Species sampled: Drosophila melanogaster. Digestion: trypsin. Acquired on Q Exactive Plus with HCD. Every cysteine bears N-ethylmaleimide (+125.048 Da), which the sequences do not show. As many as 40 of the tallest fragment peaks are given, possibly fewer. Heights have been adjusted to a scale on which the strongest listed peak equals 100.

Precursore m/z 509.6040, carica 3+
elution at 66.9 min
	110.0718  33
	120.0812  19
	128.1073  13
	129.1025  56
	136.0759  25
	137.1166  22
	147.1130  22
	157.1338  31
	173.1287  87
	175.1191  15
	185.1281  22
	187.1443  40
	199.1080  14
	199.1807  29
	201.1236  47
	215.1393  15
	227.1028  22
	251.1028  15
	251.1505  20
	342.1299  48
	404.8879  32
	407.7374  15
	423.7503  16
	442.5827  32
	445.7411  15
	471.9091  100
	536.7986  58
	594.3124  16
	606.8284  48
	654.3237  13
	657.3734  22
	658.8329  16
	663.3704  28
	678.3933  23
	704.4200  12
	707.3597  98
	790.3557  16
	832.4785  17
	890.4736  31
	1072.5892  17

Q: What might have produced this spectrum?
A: IPEDPELKQ[+0.9840]ELSK (strong, 90%)

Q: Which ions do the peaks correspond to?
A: [(471.91, "y12+++"), (707.36, "y12++"), (536.80, "y9++"), (129.10, "y1-H2O"), (147.11, "y1"), (1072.59, "y9"), (423.75, "y7++"), (658.83, "y11++"), (594.31, "y10++")]